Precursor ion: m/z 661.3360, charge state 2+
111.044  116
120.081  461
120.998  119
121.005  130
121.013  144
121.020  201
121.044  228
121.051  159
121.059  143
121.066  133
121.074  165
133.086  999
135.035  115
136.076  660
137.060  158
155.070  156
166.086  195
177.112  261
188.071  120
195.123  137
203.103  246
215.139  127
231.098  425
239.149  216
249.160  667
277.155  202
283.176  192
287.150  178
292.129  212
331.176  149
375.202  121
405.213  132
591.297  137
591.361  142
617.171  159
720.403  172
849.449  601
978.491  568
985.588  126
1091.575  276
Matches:
  TEIEEEVGRLF [99%]
Calculated monoisotopic mass: 1320.6561 Da | Bond coverage: 6 of 10 | Measured neutral mass: 1320.657 Da | Order not shown by the fragments: T1-E2, V7-L10
Fragment ions:
- y7, 849.449
- y8, 978.491
- imm F, 120.081
- b2, 231.098
- y9, 1091.575
- a2, 203.103
- y1, 166.086
- y6, 720.403
- y5, 591.361

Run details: The sample derives from Homo sapiens. Conditions of this sample: material: primary tumor tissue (sigmoid colon); clinical group: colon adenocarcinoma; extract: HLA class I peptides (W6/32 immunoprecipitation). Data were acquired on peptides that had not been treated with a protease. Instrument: Orbitrap Ascend.